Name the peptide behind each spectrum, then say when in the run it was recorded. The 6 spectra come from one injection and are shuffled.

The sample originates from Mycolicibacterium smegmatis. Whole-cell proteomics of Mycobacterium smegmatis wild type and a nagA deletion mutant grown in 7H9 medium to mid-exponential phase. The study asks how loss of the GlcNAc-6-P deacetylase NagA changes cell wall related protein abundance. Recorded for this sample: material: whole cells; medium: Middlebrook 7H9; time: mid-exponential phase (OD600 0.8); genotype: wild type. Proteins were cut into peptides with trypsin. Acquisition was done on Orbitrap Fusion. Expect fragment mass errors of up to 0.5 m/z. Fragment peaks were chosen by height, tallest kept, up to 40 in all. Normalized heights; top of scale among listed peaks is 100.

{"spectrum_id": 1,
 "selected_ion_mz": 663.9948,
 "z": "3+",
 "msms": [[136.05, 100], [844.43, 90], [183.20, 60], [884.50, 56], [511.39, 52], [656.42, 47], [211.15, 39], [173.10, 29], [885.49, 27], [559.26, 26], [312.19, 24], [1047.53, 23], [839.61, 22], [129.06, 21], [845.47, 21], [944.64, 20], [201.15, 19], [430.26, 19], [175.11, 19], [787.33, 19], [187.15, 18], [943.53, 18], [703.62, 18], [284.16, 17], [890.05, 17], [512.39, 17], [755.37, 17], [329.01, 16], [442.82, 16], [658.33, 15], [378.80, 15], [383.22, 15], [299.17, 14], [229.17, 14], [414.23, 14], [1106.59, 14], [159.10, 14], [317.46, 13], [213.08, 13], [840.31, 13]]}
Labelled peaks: 129.06 (a1), 136.05 (immonium Y), 175.11 (y1), 211.15 (b2-NH3), 299.17 (b3), 312.19 (y3-NH3), 430.26 (y4), 442.82 (b8²⁺), 559.26 (y5), 656.42 (b6), 658.33 (y6), 755.37 (b7), 787.33 (y7), 844.43 (y8), 845.47 (y8+i), 884.50 (b8), 885.49 (b8+i), 943.53 (y9), 1047.53 (b9), 1106.59 (y10)
Ranked matches:
1. RAAPMEVEYVGEVETGPR [99%]
Recorded at 50.8 min

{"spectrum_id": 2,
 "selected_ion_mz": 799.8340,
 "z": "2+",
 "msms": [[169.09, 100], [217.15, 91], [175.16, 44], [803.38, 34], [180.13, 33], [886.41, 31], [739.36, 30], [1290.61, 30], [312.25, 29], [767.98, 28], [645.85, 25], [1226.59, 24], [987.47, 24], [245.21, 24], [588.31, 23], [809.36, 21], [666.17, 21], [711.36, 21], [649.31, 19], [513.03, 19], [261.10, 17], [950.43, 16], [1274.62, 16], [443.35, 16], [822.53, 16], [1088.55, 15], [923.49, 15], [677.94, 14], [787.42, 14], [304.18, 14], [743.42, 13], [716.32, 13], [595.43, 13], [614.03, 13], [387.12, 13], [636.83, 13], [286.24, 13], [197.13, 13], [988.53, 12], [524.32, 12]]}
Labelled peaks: 175.16 (y1), 217.15 (a2), 245.21 (b2), 304.18 (a3), 312.25 (y2), 588.31 (y4), 649.31 (b6), 677.94 (y11²⁺), 716.32 (y5), 743.42 (y12²⁺), 803.38 (y6), 950.43 (y7)
Ranked matches:
1. LMSDTTM[+15.9949]SQEM[+15.9949]HR [98%]
Recorded at 20.2 min

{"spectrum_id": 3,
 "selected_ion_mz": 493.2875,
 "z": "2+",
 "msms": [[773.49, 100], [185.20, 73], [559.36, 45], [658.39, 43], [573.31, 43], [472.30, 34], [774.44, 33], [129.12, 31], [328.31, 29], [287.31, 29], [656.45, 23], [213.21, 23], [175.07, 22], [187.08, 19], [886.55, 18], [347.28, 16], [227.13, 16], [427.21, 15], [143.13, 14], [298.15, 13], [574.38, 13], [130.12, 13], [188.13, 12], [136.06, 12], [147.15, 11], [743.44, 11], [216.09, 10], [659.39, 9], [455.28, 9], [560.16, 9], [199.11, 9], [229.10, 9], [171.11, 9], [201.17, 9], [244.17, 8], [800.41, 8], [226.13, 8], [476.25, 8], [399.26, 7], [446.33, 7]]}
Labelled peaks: 175.07 (y1), 185.20 (a2), 213.21 (b2), 328.31 (b3), 399.26 (a4), 427.21 (b4), 455.28 (y4-NH3), 472.30 (y4), 559.36 (y5), 658.39 (y6), 659.39 (y6+i), 773.49 (y7), 774.44 (y7+i), 886.55 (y8)
Ranked matches:
1. VLDVSPVTR [99%]
Recorded at 38.2 min

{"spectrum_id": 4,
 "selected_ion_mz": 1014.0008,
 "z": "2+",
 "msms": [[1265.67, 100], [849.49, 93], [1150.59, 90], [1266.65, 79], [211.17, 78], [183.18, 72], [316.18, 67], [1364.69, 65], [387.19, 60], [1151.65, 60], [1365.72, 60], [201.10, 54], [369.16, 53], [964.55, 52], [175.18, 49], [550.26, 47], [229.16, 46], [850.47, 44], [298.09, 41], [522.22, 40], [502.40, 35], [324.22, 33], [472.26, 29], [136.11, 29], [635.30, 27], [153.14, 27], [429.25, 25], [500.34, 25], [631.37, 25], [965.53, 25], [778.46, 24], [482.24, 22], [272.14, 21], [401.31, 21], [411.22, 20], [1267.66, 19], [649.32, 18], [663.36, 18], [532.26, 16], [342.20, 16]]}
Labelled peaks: 136.11 (immonium Y), 175.18 (y1), 183.18 (a2), 211.17 (b2), 324.22 (b3-H2O), 342.20 (b3), 401.31 (y3), 411.22 (b4-H2O), 429.25 (b4), 472.26 (a5), 482.24 (b5-H2O), 500.34 (b5), 502.40 (y4), 631.37 (y5), 635.30 (a6), 663.36 (b6), 778.46 (y6), 849.49 (y7), 850.47 (y7+i), 964.55 (y8), 965.53 (y8+i), 1150.59 (y9), 1151.65 (y9+i), 1265.67 (y10), 1266.65 (y10+i), 1364.69 (y11), 1365.72 (y11+i)
Ranked matches:
1. LPMSAYVDWDAFETLLR [99%]
Recorded at 108.9 min

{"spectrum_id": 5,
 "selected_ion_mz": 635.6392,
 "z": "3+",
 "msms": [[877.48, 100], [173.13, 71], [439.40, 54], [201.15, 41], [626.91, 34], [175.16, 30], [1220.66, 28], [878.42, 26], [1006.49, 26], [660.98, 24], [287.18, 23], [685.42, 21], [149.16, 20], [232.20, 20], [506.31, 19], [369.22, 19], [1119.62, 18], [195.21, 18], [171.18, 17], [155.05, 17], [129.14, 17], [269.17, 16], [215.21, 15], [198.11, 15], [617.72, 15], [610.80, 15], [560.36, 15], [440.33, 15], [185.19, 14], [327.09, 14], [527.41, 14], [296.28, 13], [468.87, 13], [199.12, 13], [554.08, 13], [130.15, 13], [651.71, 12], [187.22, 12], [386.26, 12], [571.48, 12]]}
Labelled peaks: 173.13 (a2), 175.16 (y1), 185.19 (y3²⁺), 201.15 (b2), 215.21 (y2-NH3), 232.20 (y2), 287.18 (a4), 369.22 (y3), 439.40 (y7²⁺), 506.31 (y4), 560.36 (y9²⁺), 610.80 (y10²⁺), 685.42 (b8), 877.48 (y7), 878.42 (y7+i), 1006.49 (y8), 1119.62 (y9), 1220.66 (y10)
Ranked matches:
1. AEGGTAVVTLEPC[+57.0215]NHHGR [99%]
Recorded at 27.1 min

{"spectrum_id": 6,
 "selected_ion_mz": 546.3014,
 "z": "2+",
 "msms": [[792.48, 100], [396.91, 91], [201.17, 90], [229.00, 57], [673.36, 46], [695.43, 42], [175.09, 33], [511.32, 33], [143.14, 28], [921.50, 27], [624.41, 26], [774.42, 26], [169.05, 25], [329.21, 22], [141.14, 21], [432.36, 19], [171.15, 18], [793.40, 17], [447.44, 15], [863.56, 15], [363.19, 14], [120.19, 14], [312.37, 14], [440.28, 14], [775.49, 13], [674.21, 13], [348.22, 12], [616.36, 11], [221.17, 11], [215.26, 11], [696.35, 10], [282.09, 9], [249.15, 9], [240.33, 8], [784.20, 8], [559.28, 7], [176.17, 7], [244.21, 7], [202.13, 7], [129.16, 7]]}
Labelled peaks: 175.09 (y1), 201.17 (a2), 229.00 (b2), 282.09 (b3-H2O), 348.22 (y6²⁺), 396.91 (y7²⁺), 432.36 (y8²⁺), 440.28 (y3), 511.32 (y4), 624.41 (y5), 695.43 (y6), 696.35 (y6+i), 792.48 (y7), 793.40 (y7+i), 863.56 (y8)
Ranked matches:
1. DIAPALAQHR [99%]
Recorded at 29.3 min